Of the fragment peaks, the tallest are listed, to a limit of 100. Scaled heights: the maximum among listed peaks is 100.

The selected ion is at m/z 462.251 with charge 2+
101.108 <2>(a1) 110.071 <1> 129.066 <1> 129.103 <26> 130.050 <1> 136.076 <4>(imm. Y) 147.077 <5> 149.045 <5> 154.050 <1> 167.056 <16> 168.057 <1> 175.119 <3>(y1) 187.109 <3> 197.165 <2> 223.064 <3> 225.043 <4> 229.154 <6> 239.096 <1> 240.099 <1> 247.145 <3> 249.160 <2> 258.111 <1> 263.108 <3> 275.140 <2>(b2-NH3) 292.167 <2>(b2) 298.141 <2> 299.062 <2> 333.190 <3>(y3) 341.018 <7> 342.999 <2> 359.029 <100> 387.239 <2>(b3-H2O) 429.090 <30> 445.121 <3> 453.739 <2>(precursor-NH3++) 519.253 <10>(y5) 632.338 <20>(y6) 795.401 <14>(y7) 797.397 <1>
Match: KYIGESAR
Est. probability: 99%
Competing matches: none close
Modifications: none; Chemical formula: C40H66N12O13; Bonds covered: 5 of 7; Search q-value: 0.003; Observed mass: 922.487 Da; Termini: one end was not made by the enzyme; Residues the ladder does not order: G4-E5, S6-A7

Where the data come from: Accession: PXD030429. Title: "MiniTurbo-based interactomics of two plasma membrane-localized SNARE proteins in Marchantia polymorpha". Sampled organism(s): Marchantia polymorpha. Cleavage enzyme: trypsin. Peptides were fragmented with HCD and the spectra were recorded on Q Exactive.